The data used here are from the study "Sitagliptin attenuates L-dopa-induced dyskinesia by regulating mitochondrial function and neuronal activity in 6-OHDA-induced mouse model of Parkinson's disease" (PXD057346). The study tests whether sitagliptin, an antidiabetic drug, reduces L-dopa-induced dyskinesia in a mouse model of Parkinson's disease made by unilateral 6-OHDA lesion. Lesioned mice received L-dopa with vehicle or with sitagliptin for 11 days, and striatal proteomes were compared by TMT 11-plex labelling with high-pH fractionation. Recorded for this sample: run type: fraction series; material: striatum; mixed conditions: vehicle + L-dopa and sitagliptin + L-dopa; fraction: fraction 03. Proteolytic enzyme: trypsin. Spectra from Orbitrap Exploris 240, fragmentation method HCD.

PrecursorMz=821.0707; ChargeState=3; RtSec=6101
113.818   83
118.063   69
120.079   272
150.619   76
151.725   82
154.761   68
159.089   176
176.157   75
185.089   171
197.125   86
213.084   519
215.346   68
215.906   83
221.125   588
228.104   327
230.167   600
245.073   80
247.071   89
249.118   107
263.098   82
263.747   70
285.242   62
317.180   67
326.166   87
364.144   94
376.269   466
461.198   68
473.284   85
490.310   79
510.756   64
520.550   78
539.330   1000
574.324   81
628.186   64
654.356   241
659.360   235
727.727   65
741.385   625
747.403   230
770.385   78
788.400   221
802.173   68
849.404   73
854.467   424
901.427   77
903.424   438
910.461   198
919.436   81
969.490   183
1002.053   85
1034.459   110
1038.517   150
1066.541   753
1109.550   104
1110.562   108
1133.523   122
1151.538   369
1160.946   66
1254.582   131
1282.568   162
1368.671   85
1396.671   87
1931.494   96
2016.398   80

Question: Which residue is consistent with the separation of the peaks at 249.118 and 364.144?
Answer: The gap equals 115.026 and corresponds to aspartate (D), which has a residue mass of 115.027.

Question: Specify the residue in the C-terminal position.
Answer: The residue is lysine (K).

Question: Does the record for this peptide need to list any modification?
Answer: Reportable modification: yes; a TMT 6/10/11-plex tag on K6 and a TMT 6/10/11-plex tag on K16.

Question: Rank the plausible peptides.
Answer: TFDEWK(tmt)DMIPDLSDYK(tmt), probability 0.99

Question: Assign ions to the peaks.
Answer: y1 376.269; y2 539.330; y3 654.356; y4 741.385; y5 854.467; y6 969.490; y7 1066.541; b2 249.118; b3 364.144; b7 1151.538; b8 1282.568; b7-H2O 1133.523; b15-H2O^2+ 1034.459; a2 221.125; a8 1254.582; int(PD-CO) 185.089; int(PD) 213.084; int(DE) 245.073; int(DM) 247.071; int(FD) 263.098; int(IPD) 326.166; int(K(tmt)D) 473.284; int(WK(tmt)D) 659.360; int(DEWK(tmt)) 788.400; immonium F 120.079; immonium W 159.089; intact tag 230.167

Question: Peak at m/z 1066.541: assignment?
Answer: You are looking at y7 at m/z 1066.541, which corresponds to the last 7 residues (PDLSDYK), charge 1+.